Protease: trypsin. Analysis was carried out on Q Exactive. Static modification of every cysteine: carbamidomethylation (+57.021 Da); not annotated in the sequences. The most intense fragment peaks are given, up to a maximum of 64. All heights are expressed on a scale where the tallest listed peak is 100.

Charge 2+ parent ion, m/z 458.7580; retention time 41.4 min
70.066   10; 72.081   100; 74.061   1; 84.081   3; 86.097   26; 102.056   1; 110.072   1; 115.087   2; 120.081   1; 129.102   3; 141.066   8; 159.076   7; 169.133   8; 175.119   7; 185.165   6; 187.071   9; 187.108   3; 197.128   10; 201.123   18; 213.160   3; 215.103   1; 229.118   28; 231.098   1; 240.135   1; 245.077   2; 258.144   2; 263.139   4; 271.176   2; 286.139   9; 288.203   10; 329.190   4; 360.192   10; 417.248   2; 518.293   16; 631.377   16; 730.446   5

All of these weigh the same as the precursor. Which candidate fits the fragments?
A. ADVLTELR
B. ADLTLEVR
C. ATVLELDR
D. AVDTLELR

Which one? A, ADVLTELR. Compare the matched b and y ions: 8 for A, 3 for B, 1 for C and 5 for D.

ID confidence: confident, 99%
Ion assignments: 175.119 = y1, 288.203 = y2, 417.248 = y3, 518.293 = y4, 631.377 = y5, 730.446 = y6, 187.071 = b2, 286.139 = b3, 271.176 = y2-NH3, 159.076 = a2, 258.144 = a3, 185.165 = int VL-CO, 187.108 = int DV-CO, 213.160 = int VL, 215.103 = int DV, 231.098 = int TE, 72.081 = imm(V), 74.061 = imm(T), 86.097 = imm(L/I), 102.056 = imm(E)